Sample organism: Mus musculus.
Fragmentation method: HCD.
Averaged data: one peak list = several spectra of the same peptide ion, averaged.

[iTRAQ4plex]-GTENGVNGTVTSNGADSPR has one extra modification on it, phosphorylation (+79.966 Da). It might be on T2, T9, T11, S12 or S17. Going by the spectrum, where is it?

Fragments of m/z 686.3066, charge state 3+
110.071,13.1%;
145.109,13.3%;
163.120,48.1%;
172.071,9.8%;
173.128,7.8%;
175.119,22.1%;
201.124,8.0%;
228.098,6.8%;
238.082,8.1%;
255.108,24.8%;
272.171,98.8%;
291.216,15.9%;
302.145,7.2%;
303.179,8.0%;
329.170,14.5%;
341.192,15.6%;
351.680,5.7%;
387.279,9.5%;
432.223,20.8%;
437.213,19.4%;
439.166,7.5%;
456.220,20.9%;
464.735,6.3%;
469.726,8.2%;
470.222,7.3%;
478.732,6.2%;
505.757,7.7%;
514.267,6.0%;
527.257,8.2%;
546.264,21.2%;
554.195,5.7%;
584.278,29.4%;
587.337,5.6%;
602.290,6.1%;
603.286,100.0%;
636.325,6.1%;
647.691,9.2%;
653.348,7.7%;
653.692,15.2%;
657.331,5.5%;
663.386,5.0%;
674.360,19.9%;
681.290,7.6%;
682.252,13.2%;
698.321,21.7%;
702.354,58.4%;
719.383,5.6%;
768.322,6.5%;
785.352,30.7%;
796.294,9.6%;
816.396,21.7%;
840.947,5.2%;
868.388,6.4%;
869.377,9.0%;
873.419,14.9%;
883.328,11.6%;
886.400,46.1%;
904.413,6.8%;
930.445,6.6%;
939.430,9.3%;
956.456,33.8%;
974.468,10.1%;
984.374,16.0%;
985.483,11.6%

The modification is placed on S17, which gives [iTRAQ4plex]-GTENGVNGTVTSNGADS[Phospho]PR. With the modification on S17 there is a fit to y3 at 439.166, y6 at 682.252 and y7 at 796.294; with it on S12 there is not. Ion evidence (y6 at 682.252, y7 at 796.294 and y8 at 883.328) fits S17, not T11. A fit to y6 at 682.252, y8 at 883.328 and y9 at 984.374 is obtained with S17 and not with T9.

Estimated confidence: 99%
Peak identities: tag ion (145.11), int NG (172.07), int TV-CO (173.13), y1 (175.12), int TV (201.12), y2 (272.17), b2 (303.18), y3-H3PO4 (341.19), b3 (432.22), y3 (439.17), y4-H3PO4 (456.22), y5-H3PO4 (527.26), b4 (546.26), y4 (554.20), y6-H3PO4 (584.28), b5 (603.29), a6 (674.36), y6 (682.25), y7-H3PO4 (698.32), b6 (702.35), y8-H3PO4 (785.35), y7 (796.29), b7 (816.40), b8 (873.42), y8 (883.33), y9-H3PO4 (886.40), b9-H2O (956.46), b9 (974.47), y9 (984.37)